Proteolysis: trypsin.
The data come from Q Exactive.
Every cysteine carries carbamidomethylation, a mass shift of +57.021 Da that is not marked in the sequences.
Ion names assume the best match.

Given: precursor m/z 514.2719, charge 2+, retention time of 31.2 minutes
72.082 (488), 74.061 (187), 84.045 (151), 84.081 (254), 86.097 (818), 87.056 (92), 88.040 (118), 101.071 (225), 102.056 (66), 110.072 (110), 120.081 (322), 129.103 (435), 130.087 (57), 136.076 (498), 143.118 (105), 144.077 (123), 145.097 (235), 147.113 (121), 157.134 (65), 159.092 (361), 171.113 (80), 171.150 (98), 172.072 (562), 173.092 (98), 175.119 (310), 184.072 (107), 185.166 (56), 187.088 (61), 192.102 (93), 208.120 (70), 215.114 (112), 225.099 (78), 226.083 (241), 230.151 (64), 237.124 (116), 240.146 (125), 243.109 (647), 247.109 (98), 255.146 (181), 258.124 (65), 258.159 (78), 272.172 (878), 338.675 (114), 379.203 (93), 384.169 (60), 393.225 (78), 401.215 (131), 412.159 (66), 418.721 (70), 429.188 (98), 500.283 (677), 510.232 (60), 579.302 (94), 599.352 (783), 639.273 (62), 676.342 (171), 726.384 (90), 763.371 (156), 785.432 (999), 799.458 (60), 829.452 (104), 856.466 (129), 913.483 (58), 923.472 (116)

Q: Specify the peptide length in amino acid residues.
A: 9 residues in total.

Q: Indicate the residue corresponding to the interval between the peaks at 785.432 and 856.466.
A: The spacing of 71.034 matches alanine (A), whose residue mass is 71.037.

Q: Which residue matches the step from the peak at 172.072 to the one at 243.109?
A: A gap of 71.037 fits alanine (A), residue mass 71.037.

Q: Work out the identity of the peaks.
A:
y1 175.12
y2 272.17
y3 401.22
y4 500.28
y5 599.35
y6 785.43
y7 856.47
y8 913.48
b2 172.07
b3 243.11
b4 429.19
y2-NH3 255.15
b3-H2O 225.10
b3-NH3 226.08
b4-NH3 412.16
a1 87.06
a2 144.08
a3 215.11
internal-AW 258.12
V immonium 72.08
E-H2O immonium 84.05
E immonium 102.06
W immonium 159.09

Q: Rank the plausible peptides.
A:
1) NGAWVVEPR - 99%

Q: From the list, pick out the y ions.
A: y1, y2, y3, y4, y5, y6, y7 and y8.

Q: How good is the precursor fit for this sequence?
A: The theoretical m/z is 514.2696, which gives an error of +4.4 ppm.

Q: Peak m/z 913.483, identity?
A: m/z 913.483 is identified as y8, representing the last 8 residues (GAWVVEPR), charge 1+.

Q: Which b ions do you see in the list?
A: b2, b3 and b4.